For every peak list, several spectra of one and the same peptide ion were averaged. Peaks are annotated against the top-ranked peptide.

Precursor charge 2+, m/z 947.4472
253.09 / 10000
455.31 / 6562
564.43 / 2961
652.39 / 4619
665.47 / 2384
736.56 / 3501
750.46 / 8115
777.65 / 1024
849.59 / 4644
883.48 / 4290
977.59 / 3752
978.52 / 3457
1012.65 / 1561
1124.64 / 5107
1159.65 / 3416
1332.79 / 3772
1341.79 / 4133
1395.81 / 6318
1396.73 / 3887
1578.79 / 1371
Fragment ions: 564.43 y_5; 750.46 y_7 +VS; 849.59 y_8 +V; 977.59 y_9 +Q; 1124.64 y_10 +M(ox); 1395.81 y_13 +GDV; 1396.73 y_13 M+1
Interpretation: NGGAAQGDVM(ox)QVVSQGFGR
Probability: 90%
Runners-up: nothing close
Mods: oxidation on M10; Molecular formula: C77H124N26O28S; Matched intensity: 41%; Bonds covered: 6 of 18; Residues the ladder does not order: N1-Q6, G7-V9, V13-S14, Q15-R19

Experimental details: The sample under study is from Zea mays. Fragmentation technique: HCD. Expect fragment mass errors of up to 0.5 m/z.